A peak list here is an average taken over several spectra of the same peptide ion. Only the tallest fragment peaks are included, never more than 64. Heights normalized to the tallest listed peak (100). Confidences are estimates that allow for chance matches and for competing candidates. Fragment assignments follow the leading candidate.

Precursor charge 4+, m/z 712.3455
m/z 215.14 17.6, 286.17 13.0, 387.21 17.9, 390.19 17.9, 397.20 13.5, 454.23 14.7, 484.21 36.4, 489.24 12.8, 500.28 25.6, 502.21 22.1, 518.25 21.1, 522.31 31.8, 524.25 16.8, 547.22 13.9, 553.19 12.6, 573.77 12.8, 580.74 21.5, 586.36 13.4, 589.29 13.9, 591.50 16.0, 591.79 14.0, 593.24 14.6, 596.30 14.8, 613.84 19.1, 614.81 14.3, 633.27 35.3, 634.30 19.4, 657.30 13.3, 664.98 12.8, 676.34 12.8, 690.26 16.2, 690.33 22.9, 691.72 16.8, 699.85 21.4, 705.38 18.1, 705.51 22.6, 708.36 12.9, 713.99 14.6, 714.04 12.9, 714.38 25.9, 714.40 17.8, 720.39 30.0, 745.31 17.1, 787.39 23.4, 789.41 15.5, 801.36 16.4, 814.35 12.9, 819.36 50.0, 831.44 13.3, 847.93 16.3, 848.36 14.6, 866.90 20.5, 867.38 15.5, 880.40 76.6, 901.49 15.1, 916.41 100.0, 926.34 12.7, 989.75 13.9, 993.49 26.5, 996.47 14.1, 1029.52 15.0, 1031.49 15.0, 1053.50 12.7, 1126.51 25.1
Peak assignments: 215.14 (b2+); 286.17 (b3+); 387.21 (b4+); 390.19 (y3+); 518.25 (y5+); 589.29 (b6-H2O+); 633.27 (y6+); 657.30 (y12-H2O++); 720.39 (b7+); 819.36 (y7+); 866.90 (b16++); 916.41 (y8+)
Rank 1: TLATYGINAVC[Carbamidomethyl]THLGC[Carbamidomethyl]VVPWN[Deamidated]GAENK [very likely]
PTMs: carbamidomethylation on C11, carbamidomethylation on C16 and deamidation on N21 | Monoisotopic mass: 2845.3527 Da | Share of listed intensity explained: 27% | Stretches of unproven order: T1-L2, Y5-I7, N8-C16, G22-A23, E24-K26

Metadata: The sample is from Zea mays. Fragmentation technique: CID.